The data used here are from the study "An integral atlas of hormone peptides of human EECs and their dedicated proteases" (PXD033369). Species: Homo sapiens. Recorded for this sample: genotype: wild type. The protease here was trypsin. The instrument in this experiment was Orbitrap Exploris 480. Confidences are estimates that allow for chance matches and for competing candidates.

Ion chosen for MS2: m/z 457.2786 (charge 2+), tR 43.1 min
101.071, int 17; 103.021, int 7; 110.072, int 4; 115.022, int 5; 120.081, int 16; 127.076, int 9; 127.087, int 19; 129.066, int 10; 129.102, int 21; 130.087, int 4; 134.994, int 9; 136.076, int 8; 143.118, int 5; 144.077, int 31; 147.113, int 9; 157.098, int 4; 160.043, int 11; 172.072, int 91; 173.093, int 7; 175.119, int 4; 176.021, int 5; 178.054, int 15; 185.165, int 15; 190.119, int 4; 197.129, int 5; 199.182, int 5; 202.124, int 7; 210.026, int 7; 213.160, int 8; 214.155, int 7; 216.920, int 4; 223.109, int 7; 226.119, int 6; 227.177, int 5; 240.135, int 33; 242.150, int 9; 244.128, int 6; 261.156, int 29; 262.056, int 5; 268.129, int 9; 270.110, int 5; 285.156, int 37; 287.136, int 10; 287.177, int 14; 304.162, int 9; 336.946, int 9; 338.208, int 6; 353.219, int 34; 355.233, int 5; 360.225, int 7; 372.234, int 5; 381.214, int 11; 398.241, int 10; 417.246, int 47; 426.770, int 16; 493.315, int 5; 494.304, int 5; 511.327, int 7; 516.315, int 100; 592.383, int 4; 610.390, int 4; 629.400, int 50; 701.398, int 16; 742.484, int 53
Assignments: y2-17 (287.136), y2 (304.162), b6 (511.327), b4 (355.233), b6-18 (493.315), b7-18 (592.383), b7 (610.390), y1 (175.119)
Peptide matches:
  LAAVVGVER [moderate]
Precursor neutral mass: 912.543 Da